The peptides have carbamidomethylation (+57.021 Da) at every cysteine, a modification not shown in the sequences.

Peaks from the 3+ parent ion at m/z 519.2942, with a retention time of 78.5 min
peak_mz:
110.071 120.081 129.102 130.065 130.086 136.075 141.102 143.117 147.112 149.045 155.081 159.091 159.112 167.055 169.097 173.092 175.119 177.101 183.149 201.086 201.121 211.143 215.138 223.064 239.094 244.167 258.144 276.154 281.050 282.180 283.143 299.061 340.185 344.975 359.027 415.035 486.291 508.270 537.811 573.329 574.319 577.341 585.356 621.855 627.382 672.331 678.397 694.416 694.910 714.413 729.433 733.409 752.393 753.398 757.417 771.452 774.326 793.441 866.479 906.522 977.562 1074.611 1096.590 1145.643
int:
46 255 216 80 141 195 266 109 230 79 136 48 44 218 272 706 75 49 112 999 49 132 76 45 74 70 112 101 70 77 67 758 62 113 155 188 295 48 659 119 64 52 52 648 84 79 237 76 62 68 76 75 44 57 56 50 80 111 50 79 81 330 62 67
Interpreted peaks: nothing assigned
Candidates: no confident match
Neutral mass: 1554.861 Da

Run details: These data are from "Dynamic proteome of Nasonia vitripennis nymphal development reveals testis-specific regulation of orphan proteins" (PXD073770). The sample derives from Nasonia vitripennis. The digest was prepared with trypsin. The measurements were made on Q Exactive HF.